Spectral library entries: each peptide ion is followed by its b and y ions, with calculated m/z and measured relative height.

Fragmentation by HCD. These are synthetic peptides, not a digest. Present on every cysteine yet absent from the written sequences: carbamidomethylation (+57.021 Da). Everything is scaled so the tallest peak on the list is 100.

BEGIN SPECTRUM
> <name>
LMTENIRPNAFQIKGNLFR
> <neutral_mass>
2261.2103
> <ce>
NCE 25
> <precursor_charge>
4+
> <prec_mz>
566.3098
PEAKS
673.369 / 100 = y17+++;
717.049 / 27 = y18+++;
639.687 / 9 = y16+++;
245.132 / 5 = b2;
596.672 / 5 = y15+++;
606.336 / 3 = y5;
702.891 / 2 = y12++;
734.431 / 1 = y6;
558.658 / 1 = y14+++;
597.343 / 1 = y10++;
218.139 / 1 = y3++;
346.180 / 1 = b3;
847.515 / 1 = y7;
520.963 / 1 = y13+++;
894.505 / 1 = y15++;
424.261 / 1 = y7++;
367.719 / 1 = y6++;
175.119 / 1 = y1;
708.359 / 1 = b12++;
549.314 / 1 = y4;
644.329 / 1 = b11++;
654.365 / 1 = y11++;
780.942 / 1 = y13++;
837.484 / 1 = y14++
END SPECTRUM

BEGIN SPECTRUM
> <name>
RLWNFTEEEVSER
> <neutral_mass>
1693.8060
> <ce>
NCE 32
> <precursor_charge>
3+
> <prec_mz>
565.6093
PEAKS
570.315 / 100 = b4;
877.390 / 65 = y7;
748.347 / 65 = y6;
391.194 / 59 = y3;
619.305 / 53 = y5;
490.262 / 53 = y4;
717.383 / 47 = b5;
947.473 / 27 = b7;
978.437 / 27 = y8;
818.431 / 20 = b6;
175.119 / 20 = y1;
456.272 / 13 = b3;
1076.516 / 13 = b8;
1205.559 / 11 = b9;
270.192 / 11 = b2;
304.162 / 7 = y2;
409.719 / 6 = b6++;
285.661 / 4 = b4++;
359.195 / 3 = b5++;
245.635 / 2 = y4++;
228.640 / 1 = b3++;
1125.506 / 1 = y9
END SPECTRUM

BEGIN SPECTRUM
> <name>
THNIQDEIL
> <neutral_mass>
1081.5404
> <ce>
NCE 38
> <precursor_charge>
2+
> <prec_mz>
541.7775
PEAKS
239.114 / 100 = b2;
353.157 / 99 = b3;
466.241 / 69 = b4;
709.326 / 56 = b6;
132.102 / 50 = y1;
838.369 / 45 = b7;
594.299 / 24 = b5;
245.186 / 19 = y2;
297.653 / 5 = b5++;
355.167 / 4 = b6++;
951.453 / 2 = b8;
476.230 / 2 = b8++;
233.624 / 1 = b4++
END SPECTRUM

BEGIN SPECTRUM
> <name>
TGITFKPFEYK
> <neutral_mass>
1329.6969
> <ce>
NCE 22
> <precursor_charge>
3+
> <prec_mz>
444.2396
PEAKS
530.279 / 100 = y8++;
615.332 / 67 = y10++;
586.821 / 52 = y9++;
683.340 / 19 = y5;
159.076 / 17 = b2;
310.176 / 14 = y2;
479.755 / 11 = y7++;
272.160 / 8 = b3;
342.174 / 7 = y5++;
811.435 / 5 = y6;
406.221 / 4 = y6++;
373.208 / 3 = b4;
373.216 / 3 = b7++;
147.113 / 2 = y1;
958.503 / 2 = y7;
586.287 / 2 = y4;
1059.551 / 1 = y8;
520.277 / 1 = b5;
324.689 / 1 = b6++;
439.219 / 1 = y3;
511.271 / 1 = b9++;
1021.535 / 1 = b9;
648.372 / 1 = b6;
592.803 / 1 = b10++;
892.493 / 1 = b8
END SPECTRUM